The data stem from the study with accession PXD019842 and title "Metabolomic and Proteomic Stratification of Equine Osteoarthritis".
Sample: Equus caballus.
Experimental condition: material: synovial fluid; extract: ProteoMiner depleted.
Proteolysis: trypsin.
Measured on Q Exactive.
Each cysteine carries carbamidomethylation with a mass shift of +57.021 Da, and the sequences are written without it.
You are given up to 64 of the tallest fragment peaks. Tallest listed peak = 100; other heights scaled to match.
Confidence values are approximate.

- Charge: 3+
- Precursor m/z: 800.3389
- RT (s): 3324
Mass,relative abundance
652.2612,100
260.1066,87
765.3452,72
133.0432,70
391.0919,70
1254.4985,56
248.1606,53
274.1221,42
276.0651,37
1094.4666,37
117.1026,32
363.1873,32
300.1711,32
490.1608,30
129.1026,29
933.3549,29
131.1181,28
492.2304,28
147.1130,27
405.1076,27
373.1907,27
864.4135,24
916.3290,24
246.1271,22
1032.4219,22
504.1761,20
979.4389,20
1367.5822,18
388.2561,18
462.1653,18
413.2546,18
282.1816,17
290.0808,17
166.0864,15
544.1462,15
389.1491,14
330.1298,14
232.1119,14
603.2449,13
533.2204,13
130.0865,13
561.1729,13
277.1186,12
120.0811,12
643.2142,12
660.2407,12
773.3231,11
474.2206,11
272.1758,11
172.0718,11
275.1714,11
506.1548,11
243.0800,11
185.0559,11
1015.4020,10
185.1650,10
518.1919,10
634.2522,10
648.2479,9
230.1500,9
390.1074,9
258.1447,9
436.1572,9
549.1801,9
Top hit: VCICDNGNVLCDDVICEDTK 0.99
Formula: C94H155N27O38S4; Theoretical neutral mass: 2397.9909 Da; Precursor mass error: +1.6 ppm; Share of listed intensity explained: 77%; From protein: Collagen type I alpha 1 chain (COL1A1, A0A9L0RB71); Protein positions: 52-71; Taxon: Equus caballus; Order not fixed by the main ion series: V1-C2, N6-N8
Fragment assignments: 147.11 y1, 248.16 y2, 363.19 y3, 492.23 y4, 652.26 y5, 765.35 y6, 864.41 y7, 979.44 y8, 1094.47 y9, 1254.50 y10, 1367.58 y11, 260.11 b2, 373.19 b3, 533.22 b4, 648.25 b5, 933.35 b8, 1032.42 b9, 129.10 y1-H2O, 130.09 y1-NH3, 230.15 y2-H2O, 474.22 y4-H2O, 634.25 y5-H2O, 916.33 b8-NH3, 1015.40 b9-NH3, 232.11 a2, 172.07 int NG, 246.13 int CI-CO, 274.12 int CI, 276.07 int CD, 290.08 int CE, 330.13 int DDV, 389.15 int ICD, 390.11 int CDN, 391.09 int CDD, 405.11 int CED, 490.16 int CDDV, 504.18 int LCDD, 506.15 int CEDT, 518.19 int ICED, 549.18 int CICD, 133.04 immonium C(cam)